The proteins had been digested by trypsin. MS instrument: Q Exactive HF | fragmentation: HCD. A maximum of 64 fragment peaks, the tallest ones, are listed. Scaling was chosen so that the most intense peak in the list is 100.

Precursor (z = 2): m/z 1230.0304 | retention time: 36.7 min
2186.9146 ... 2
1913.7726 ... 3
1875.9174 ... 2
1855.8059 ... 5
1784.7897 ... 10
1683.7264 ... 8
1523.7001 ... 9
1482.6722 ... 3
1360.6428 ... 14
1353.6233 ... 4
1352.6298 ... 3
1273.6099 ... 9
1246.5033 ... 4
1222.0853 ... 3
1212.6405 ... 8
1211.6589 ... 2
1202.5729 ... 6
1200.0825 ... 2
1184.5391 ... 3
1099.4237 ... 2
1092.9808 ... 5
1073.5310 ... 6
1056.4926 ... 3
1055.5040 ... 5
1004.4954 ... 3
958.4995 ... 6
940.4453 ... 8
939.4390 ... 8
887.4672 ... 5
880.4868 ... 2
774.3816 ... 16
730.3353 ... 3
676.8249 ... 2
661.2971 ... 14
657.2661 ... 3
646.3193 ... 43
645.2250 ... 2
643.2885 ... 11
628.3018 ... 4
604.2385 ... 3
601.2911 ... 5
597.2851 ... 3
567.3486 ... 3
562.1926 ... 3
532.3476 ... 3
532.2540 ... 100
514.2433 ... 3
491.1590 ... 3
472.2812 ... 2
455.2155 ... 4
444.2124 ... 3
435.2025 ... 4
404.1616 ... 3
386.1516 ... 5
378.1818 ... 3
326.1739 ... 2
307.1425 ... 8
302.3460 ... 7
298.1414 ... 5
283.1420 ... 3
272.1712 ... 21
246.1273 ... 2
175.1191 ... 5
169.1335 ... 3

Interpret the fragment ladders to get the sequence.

The precursor ion (m/z 1230.0304, charge 2+) has a neutral mass of 2458.046 Da.

Take water plus a proton (19.018) as the start and read the y series from the C-terminus:
y2 307.1425: +288.1247 = a mass that would fit C(+57.02) + K
y3 378.1818: +71.0393 = A
y4 435.2025: +57.0207 = G
y5 532.2540: +97.0515 = P
y6 661.2971: +129.0431 = E
y7 774.3816: +113.0845 = L/I
y8 887.4672: +113.0856 = L/I
y9 958.4995: +71.0323 = A
y10 1073.5310: +115.0315 = D
y11 1202.5729: +129.0419 = E
y12 1273.6099: +71.0370 = A
y13 1360.6428: +87.0329 = S
y14 1523.7001: +163.0573 = Y
y15 1683.7264: +160.0263 = C(+57.02)
y16 1784.7897: +101.0633 = T
Interval from the last y ion to the full peptide (MH+): 674.26 = residues left unassigned

b ions: N-terminus first, starting mass one proton (1.007):
b(n) 444.2124: +443.2051 = residues left unassigned
b(n) 604.2385: +160.0261 = C(+57.02)
b(n) 1099.4237: +495.1852 = residues left unassigned

b 604.2385 plus y 1784.7897 differs from the neutral mass plus two protons by 71.03 = A

So far the sequence reads [gap 443.2051]C(+57.02)ATC(+57.02)YSAEDALLEPGA[gap 288.1247], with masses in place of the unread parts. Each L may be isoleucine.

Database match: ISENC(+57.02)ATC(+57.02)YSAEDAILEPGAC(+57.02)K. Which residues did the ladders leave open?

ISEN accounts for the 443.2051 gap (calc. 443.202).
C(+57.02)K accounts for the 288.1247 gap (calc. 288.126).
Calculated mass 2458.045 Da; observed 2458.046 Da.

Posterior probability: 0.99
Annotated peaks: y(2) 307.1425, y(3) 378.1818, PGAC(+57.02) internal 386.1516, y(4) 435.2025, b(4) 444.2124, SENC(+57.02) internal 491.1590, y(5) 532.2540, b(5) 604.2385, y(12)-H2O++ 628.3018, y(6)-H2O 643.2885, b(6)-H2O 657.2661, y(6) 661.2971, y(7) 774.3816, y(8) 887.4672, y(9) 958.4995, y(10)-H2O 1055.5040, y(10)-NH3 1056.4926, y(10) 1073.5310, b(9) 1099.4237, y(11) 1202.5729, y(12) 1273.6099, y(13) 1360.6428, y(14) 1523.7001, y(15) 1683.7264, y(16) 1784.7897, y(17) 1855.8059